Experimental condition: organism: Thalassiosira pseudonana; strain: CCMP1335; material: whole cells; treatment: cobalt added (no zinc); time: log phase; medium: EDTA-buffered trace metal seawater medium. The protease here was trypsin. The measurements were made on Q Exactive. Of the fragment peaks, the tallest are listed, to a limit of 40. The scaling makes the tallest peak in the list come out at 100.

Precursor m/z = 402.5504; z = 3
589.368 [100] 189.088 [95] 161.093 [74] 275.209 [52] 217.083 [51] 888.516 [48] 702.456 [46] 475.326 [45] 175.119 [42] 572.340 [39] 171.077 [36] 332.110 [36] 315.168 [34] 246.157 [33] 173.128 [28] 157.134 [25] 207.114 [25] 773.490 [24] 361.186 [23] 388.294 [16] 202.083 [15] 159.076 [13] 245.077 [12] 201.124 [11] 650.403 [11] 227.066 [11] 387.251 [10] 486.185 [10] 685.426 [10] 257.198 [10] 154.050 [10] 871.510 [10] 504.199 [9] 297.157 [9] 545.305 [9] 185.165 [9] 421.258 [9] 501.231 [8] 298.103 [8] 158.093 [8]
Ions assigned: 161.093 -> a2 | 171.077 -> b2-H2O | 173.128 -> internal SI-CO | 189.088 -> b2 | 201.124 -> internal SI | 202.083 -> internal NS | 217.083 -> internal SE | 227.066 -> internal ED-H2O | 245.077 -> internal ED | 257.198 -> y2-H2O | 275.209 -> y2 | 297.157 -> internal INS-H2O | 315.168 -> internal INS | 332.110 -> internal SED | 387.251 -> y7++ | 388.294 -> y3 | 475.326 -> y4 | 486.185 -> b5-H2O | 504.199 -> b5 | 572.340 -> y5-NH3 | 589.368 -> y5 | 685.426 -> y6-NH3 | 702.456 -> y6 | 773.490 -> y7 | 888.516 -> y8
Best hit: TSEDAINSIKK
Posterior probability: 99%
Other possibilities: none found
Mods: none | Elemental formula: C50H88N14O20 | Calculated mass: 1204.6299 Da | Mass error: -0.5 ppm | Share of listed intensity explained: 77% | Precursor neutral mass: 1204.629 Da